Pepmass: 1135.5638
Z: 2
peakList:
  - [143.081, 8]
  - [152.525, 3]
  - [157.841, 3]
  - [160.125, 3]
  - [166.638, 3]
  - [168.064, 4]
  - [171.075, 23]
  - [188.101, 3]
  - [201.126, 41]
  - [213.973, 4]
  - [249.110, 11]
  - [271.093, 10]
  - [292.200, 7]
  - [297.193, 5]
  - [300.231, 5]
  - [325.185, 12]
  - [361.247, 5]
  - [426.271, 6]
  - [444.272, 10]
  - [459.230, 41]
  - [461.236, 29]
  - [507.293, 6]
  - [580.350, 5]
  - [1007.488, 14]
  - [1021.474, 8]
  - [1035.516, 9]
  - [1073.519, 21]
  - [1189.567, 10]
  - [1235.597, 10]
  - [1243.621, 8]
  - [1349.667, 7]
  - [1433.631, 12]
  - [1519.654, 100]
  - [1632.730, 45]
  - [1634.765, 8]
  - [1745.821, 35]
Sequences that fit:
#1 TVGPGILLSEDDSLYEGTFTR [probable]
Modifications: none; Formula: C100H156N24O36; Calculated mass: 2269.1114 Da; Intensity explained: 50%; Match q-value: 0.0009; Measured neutral mass: 2269.113 Da; Stretches of unproven order: T1-V2, G3-I6, S9-D12, S13-R21
Ions assigned:
- b2, 201.13
- GPGI internal, 325.19
- b6-H2O, 507.29
- y19++, 1035.52
- y9, 1073.52
- y13, 1519.65
- y14, 1632.73
- y15, 1745.82

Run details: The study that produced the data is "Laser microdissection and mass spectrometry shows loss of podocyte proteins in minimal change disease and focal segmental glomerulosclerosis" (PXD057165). Sampled organism(s): Homo sapiens. Digested with trypsin. Spectrometer: Q Exactive.